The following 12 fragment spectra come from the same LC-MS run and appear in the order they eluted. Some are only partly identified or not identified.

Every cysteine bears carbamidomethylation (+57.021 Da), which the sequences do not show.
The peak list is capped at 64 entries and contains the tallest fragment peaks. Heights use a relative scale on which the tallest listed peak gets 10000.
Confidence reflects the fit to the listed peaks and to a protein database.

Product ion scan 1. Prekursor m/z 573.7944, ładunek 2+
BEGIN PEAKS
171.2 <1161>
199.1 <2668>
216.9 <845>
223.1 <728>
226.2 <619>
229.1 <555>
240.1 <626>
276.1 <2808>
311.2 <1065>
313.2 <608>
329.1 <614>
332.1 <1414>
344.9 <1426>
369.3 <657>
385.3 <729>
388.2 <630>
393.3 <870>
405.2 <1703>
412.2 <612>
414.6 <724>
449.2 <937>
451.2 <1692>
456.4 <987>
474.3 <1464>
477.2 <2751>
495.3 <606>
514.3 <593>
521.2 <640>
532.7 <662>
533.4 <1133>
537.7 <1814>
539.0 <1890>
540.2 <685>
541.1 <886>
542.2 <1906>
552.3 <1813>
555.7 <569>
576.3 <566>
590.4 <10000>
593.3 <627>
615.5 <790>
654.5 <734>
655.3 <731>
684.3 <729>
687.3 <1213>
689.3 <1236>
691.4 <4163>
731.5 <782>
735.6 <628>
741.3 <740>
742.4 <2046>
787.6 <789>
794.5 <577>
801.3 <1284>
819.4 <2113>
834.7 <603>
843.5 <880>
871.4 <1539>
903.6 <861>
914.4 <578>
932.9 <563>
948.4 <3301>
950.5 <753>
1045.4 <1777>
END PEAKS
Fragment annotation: 276.1 -> y2 | 405.2 -> y3 | 533.4 -> y5 | 590.4 -> y6 | 691.4 -> y7 | 819.4 -> y8 | 948.4 -> y9 | 199.1 -> b2 | 456.4 -> b4 | 742.4 -> b8 | 871.4 -> b9 | 388.2 -> y3-NH3 | 311.2 -> b3-NH3 | 171.2 -> a2
Best candidate: VVQ[+0.9840]QTGGAETR, secure, 98%
Modifications: deamidation on Q3
Elemental formula: C46H79N15O19

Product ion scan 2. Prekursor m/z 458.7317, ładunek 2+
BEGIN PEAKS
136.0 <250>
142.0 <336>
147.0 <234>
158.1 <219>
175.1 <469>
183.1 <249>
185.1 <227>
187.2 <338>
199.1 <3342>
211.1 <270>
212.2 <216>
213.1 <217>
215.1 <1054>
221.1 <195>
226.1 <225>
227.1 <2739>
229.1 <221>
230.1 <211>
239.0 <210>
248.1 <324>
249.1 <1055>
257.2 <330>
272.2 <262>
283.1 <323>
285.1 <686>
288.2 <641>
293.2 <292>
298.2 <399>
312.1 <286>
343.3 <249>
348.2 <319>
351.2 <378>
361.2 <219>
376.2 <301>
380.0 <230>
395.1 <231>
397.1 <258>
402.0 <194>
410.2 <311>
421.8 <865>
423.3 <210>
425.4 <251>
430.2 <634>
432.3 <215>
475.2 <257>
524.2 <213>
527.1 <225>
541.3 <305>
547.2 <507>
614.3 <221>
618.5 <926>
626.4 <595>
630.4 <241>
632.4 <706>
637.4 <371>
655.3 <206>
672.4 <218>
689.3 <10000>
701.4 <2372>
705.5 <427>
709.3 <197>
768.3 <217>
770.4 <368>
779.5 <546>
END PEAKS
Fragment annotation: 147.0 -> y1 | 376.2 -> y3 | 632.4 -> y5 | 779.5 -> y6 | 285.1 -> b2 | 541.3 -> b4 | 655.3 -> b5 | 770.4 -> b6 | 614.3 -> y5-H2O | 410.2 -> b3-H2O | 257.2 -> a2
Best candidate: HFE[+14.0157]LNDK, uncertain, 40%; else another sequence or form, uncertain, 60%

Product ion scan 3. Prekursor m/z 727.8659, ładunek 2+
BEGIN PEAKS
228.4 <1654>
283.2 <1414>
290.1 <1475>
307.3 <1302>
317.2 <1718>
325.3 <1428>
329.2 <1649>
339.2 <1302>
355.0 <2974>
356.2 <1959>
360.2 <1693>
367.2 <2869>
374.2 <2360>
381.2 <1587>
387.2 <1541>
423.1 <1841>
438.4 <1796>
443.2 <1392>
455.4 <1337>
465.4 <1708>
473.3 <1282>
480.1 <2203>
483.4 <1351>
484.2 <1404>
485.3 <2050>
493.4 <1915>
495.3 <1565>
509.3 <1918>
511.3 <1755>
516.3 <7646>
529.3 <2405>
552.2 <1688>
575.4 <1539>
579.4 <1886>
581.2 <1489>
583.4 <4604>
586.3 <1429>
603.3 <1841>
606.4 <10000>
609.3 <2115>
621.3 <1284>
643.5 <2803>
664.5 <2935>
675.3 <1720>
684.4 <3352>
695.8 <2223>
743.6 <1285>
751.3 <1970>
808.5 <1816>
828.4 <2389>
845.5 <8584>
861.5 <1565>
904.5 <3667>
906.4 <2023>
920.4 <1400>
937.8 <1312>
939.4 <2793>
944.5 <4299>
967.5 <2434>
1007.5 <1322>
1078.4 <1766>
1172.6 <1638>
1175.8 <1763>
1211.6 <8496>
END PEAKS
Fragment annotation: 290.1 -> y2 | 516.3 -> y4 | 603.3 -> y5 | 845.5 -> y7 | 944.5 -> y8 | 529.3 -> y9++ | 1211.6 -> y11 | 606.4 -> y11++ | 511.3 -> b5 | 939.4 -> b9 | 586.3 -> y5-NH3 | 828.4 -> y7-NH3 | 381.2 -> b4-NH3
Best candidate: DQPGLVNQSPEE[+14.0157]K, uncertain, 60%; else DQPGLVNQSPE[+14.0157]EK, outside chance, 30%
Localization is not certain.

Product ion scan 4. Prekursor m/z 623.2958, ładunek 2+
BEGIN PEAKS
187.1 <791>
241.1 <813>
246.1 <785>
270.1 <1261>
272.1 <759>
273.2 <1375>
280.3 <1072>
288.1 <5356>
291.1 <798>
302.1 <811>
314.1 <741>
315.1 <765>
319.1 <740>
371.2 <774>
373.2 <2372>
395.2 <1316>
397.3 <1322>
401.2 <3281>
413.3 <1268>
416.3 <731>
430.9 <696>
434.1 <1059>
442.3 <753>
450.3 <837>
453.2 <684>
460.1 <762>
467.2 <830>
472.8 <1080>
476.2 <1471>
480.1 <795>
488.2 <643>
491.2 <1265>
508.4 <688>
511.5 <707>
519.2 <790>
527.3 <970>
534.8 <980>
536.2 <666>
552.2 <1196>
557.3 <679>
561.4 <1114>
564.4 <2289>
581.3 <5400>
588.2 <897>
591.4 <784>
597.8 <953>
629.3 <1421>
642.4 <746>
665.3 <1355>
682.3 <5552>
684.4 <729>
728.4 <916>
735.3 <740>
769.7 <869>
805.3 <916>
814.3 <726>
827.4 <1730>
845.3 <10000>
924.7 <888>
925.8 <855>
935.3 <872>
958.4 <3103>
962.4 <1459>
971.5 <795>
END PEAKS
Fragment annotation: 395.2 -> y3 | 581.3 -> y5 | 291.1 -> y5++ | 682.3 -> y6 | 845.3 -> y7 | 958.4 -> y8 | 288.1 -> b3 | 401.2 -> b4 | 564.4 -> b5 | 665.3 -> b6 | 827.4 -> y7-H2O | 270.1 -> b3-H2O | 373.2 -> a4
Best candidate: SGE[+14.0157]IYTGEGYR, probable, 85%; else another sequence or form, outside chance, 15%
Modifications: methylation on E3
Elemental formula: C54H80N14O20

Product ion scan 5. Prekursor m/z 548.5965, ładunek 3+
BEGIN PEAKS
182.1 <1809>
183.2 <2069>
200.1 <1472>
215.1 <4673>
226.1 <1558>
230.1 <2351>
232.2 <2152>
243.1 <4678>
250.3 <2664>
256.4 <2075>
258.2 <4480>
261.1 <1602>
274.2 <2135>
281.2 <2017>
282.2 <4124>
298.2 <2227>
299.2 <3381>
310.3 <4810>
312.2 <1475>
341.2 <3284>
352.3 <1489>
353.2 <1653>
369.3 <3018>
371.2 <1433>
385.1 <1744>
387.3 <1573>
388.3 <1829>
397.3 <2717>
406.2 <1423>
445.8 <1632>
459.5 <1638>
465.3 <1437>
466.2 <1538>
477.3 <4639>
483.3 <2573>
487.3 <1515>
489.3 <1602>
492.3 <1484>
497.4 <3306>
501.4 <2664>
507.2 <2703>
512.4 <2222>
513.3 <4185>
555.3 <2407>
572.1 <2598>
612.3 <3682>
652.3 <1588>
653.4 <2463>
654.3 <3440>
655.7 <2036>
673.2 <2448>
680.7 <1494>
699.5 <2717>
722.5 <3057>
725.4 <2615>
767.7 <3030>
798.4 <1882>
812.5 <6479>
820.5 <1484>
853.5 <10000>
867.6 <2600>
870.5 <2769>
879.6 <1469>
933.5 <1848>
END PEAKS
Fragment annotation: 232.2 -> y2 | 369.3 -> y3 | 497.4 -> y4 | 612.3 -> y5 | 725.4 -> y6 | 812.5 -> y7 | 572.1 -> y10++ | 673.2 -> y12++ | 722.5 -> y13++ | 200.1 -> b2 | 299.2 -> b3 | 501.4 -> b5 | 182.1 -> b2-H2O | 183.2 -> b2-NH3 | 281.2 -> b3-H2O | 282.2 -> b3-NH3 | 483.3 -> b5-H2O | 555.3 -> b6-NH3 | 653.4 -> b7-H2O
Best candidate: QAVSDAVCSLDQHGR selected as M+1, secure, 99%
Modifications: only the fixed ones
Elemental formula: C65H107N23O25S

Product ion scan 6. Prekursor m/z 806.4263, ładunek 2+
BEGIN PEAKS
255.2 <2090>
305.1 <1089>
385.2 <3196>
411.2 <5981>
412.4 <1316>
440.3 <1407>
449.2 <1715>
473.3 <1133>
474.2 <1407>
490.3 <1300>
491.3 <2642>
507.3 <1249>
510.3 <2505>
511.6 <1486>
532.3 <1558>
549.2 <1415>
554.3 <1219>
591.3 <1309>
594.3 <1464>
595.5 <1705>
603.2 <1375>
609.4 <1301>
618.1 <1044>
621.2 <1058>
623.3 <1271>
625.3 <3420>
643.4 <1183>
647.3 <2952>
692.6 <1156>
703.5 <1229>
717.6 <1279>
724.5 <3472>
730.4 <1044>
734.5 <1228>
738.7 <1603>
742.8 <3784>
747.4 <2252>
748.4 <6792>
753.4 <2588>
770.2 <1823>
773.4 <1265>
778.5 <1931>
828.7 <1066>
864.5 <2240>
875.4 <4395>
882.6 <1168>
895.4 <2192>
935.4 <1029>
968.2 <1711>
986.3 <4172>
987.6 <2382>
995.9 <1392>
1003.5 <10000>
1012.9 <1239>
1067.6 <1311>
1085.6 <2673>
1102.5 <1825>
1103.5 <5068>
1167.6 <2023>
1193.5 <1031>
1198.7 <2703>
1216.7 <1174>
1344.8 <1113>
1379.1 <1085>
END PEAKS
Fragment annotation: 305.1 -> y3 | 490.3 -> y5 | 747.4 -> y7 | 875.4 -> y8 | 1003.5 -> y9 | 1102.5 -> y10 | 1344.8 -> y12 | 510.3 -> b5 | 609.4 -> b6 | 1193.5 -> b11 | 1085.6 -> y10-NH3 | 591.3 -> b6-H2O
Best candidate: VPAELVQQNE[+14.0157]ANASK, probable, 90%
Modifications: methylation on E10
Elemental formula: C68H114N20O25
Protein: Ribonucleoprotein p18, mitochondrial, putative (CGC20_30055, A0A3S7WTC4)

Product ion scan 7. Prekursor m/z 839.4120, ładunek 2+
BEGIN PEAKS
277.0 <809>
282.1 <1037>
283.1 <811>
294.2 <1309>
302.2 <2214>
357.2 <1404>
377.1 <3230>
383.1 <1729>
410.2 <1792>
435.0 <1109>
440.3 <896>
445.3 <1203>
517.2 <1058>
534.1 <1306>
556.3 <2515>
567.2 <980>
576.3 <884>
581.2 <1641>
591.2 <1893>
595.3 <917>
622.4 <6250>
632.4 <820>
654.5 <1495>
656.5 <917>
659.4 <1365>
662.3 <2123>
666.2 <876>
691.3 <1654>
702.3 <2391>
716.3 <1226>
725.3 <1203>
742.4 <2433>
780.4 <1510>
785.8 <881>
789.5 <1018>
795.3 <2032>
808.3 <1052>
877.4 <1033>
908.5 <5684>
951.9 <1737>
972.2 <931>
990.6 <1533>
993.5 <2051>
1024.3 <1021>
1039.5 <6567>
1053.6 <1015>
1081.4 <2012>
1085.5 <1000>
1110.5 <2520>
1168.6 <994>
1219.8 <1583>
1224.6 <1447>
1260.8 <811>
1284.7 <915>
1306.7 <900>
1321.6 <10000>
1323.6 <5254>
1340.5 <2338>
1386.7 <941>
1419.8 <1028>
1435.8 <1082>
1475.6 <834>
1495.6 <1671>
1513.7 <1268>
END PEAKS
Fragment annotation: 377.1 -> y3 | 908.5 -> y8 | 1039.5 -> y9 | 1110.5 -> y10 | 1224.6 -> y11 | 1321.6 -> y12 | 357.2 -> b3 | 622.4 -> b6-NH3 | 1513.7 -> b14-H2O
Best candidate: QDLPNAMSTTE[+14.0157]VTEK, outside chance, 25%; else another sequence or form, favoured, 75%

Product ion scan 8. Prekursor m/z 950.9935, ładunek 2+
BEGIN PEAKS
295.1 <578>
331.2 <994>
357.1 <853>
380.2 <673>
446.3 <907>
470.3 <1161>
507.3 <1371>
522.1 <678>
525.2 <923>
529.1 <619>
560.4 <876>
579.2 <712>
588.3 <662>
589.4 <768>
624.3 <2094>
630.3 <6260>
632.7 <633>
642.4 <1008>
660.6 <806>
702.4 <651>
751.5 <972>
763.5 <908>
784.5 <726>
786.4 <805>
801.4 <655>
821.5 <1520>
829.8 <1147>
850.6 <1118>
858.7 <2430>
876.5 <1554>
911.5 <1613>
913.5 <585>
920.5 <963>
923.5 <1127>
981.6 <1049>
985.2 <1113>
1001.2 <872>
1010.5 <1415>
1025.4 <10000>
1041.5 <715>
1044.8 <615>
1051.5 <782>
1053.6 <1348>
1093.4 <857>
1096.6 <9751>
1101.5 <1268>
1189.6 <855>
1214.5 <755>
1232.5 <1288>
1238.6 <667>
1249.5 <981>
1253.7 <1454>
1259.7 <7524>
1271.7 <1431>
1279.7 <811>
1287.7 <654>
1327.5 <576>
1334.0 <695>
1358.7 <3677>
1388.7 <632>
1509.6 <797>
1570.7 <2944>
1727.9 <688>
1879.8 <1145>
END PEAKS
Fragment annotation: 331.2 -> y3 | 446.3 -> y4 | 630.3 -> y6 | 1025.4 -> y10 | 1096.6 -> y11 | 1259.7 -> y12 | 1358.7 -> y13 | 642.4 -> b7 | 876.5 -> b9 | 1101.5 -> b11 | 1271.7 -> b13 | 1570.7 -> b16 | 911.5 -> y9-NH3 | 525.2 -> b6-H2O | 624.3 -> b7-H2O | 1253.7 -> b13-H2O
Best candidate: LGN[+0.9840]GTVVYAPQGIPSDPSK, favoured, 80%; else another sequence or form, outside chance, 20%

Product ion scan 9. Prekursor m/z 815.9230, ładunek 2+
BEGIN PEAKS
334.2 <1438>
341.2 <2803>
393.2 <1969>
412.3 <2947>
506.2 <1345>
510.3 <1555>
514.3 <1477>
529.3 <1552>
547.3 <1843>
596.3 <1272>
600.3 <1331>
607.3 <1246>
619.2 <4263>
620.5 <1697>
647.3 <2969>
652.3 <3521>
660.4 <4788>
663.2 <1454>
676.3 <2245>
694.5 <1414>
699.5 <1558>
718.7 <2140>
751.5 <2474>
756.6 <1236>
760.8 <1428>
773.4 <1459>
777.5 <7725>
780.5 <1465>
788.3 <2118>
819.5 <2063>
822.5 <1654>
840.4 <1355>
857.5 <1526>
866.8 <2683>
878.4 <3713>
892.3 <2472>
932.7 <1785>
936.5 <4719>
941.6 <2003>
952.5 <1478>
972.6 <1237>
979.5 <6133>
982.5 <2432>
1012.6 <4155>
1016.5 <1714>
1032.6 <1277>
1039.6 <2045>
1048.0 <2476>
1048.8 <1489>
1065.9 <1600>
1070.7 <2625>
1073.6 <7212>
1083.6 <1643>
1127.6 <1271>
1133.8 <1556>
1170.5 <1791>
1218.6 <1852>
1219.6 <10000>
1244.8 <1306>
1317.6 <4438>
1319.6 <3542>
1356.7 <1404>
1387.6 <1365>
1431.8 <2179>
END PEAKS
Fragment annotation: 547.3 -> y5 | 660.4 -> y6 | 773.4 -> y7 | 936.5 -> y8 | 1073.6 -> y9 | 1387.6 -> y12 | 857.5 -> b7 | 1083.6 -> b9 | 676.3 -> b6-H2O | 840.4 -> b7-NH3 | 952.5 -> b8-H2O | 529.3 -> a5 or y5-H2O | 694.5 -> b6 or y12++
Best candidate: ELSNLHYLLGNNDK selected as M+1, probable, 90%
Modifications: none
Elemental formula: C71H112N20O24
Protein: ER membrane protein complex subunit 2 (CGC20_37930, A0A3S7WUH2)

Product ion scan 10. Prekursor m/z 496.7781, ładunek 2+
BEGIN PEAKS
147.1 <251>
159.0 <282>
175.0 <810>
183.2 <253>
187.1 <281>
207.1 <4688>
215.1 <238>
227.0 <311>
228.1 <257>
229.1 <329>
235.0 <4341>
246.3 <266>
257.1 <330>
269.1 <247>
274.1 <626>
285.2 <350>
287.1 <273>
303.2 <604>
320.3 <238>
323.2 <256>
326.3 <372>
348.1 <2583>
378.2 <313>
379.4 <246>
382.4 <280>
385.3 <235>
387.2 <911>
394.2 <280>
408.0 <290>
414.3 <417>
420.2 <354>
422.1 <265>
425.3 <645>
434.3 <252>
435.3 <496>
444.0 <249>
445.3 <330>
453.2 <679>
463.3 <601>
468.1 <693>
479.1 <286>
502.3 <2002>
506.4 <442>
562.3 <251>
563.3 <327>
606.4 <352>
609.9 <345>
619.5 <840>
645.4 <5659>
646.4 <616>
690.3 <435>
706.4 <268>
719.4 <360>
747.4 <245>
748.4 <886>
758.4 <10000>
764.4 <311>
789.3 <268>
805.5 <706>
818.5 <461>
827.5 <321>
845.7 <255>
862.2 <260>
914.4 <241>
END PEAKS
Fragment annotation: 175.0 -> y1 | 274.1 -> y2 | 387.2 -> y3 | 502.3 -> y4 | 645.4 -> y5 | 758.4 -> y6 | 235.0 -> b2 | 348.1 -> b3 | 606.4 -> b5 | 719.4 -> b6 | 818.5 -> b7 | 207.1 -> a2 | 646.4 -> y5 isotope
Best candidate: AYLE[+14.0157]DIVR, probable, 90%
Modifications: methylation on E4
Elemental formula: C45H73N11O14

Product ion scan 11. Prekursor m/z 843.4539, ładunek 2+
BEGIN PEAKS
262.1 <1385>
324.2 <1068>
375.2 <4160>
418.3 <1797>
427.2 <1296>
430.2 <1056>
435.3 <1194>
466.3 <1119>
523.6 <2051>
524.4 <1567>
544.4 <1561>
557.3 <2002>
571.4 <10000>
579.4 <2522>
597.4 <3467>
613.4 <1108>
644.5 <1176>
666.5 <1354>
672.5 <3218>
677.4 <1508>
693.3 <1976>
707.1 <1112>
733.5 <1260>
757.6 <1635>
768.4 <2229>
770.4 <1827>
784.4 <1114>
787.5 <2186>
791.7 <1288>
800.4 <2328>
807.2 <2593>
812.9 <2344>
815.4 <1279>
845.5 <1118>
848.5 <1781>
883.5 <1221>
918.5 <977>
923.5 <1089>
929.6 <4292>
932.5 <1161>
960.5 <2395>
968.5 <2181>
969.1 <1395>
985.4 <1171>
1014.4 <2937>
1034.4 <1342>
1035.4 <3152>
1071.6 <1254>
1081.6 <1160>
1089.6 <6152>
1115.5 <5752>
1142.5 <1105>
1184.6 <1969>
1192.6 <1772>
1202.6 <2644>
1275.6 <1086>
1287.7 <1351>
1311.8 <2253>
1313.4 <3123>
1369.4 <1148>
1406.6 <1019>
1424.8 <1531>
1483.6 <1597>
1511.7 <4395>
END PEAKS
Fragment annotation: 262.1 -> y2 | 375.2 -> y3 | 571.4 -> y5 | 672.5 -> y6 | 800.4 -> y7 | 929.6 -> y8 | 1089.6 -> y9 | 1202.6 -> y10 | 597.4 -> b5 | 757.6 -> b6 | 1014.4 -> b8 | 1115.5 -> b9 | 1311.8 -> b11 | 1424.8 -> b12 | 1511.7 -> b13 | 1071.6 -> y9-H2O | 466.3 -> b4-H2O | 579.4 -> b5-H2O | 1184.6 -> y10-H2O or a10
Best candidate: VLE[+14.0157]QLCEQTPVLSR, probable, 85%; else another sequence or form, outside chance, 15%
Modifications: methylation on E3
Elemental formula: C72H124N20O24S
Protein: Large ribosomal subunit protein uL5 (CGC20_15690, A0A3S5H5A8)

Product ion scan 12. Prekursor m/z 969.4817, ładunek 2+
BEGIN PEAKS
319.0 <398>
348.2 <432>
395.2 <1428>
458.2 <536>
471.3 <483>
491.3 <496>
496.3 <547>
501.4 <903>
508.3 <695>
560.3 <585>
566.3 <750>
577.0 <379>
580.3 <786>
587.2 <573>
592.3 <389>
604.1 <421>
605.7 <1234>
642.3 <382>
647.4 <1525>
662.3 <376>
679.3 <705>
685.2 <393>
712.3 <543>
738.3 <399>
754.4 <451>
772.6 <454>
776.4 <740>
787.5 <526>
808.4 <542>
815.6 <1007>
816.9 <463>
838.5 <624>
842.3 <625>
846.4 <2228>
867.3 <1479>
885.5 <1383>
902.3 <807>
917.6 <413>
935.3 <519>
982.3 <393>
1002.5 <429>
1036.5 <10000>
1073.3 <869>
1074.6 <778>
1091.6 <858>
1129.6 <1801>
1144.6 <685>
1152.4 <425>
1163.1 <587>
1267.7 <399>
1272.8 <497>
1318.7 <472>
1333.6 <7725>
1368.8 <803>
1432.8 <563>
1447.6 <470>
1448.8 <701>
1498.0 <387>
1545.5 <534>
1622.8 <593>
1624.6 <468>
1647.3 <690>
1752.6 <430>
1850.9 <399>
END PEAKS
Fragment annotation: 395.2 -> y3 | 712.3 -> y6 | 1036.5 -> y9 | 1333.6 -> y12 | 1447.6 -> y13 | 348.2 -> b3 | 491.3 -> b4 | 902.3 -> b8 | 808.4 -> y7-NH3 | 587.2 -> b5-H2O | 685.2 -> b6-NH3 | 885.5 -> b8-NH3
Best candidate: AFEE[+14.0157]NPSLPNLMDAFTK, outside chance, 30%; else AFE[+14.0157]ENPSLPNLMDAFTK, outside chance, 5%; else another sequence or form, favoured, 65%
Localization is not certain.

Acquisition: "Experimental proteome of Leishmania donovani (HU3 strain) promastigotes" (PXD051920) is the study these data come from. The origin of the sample is Leishmania donovani. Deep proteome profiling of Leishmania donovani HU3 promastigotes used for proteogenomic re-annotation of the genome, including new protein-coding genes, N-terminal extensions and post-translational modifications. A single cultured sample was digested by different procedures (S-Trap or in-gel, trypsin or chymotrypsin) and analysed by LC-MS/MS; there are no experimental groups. Mid-log promastigotes lysed in SDS/urea buffer; S-Trap trypsin digestion or short-run SDS-PAGE in-gel digestion with trypsin or chymotrypsin; C18 desalting; nanoLC (180 min gradient, C18) on LTQ-Orbitrap Velos Pro, top-20 DDA with dynamic exclusion. Recorded for this sample: strain: HU3; material: promastigote cells; time: mid-logarithmic growth phase; medium: RPMI with 10% fetal bovine serum and hemin. For digestion, trypsin was used. What were the spectra measured on? LTQ Orbitrap Velos. Expect fragment mass errors of up to 0.5 m/z.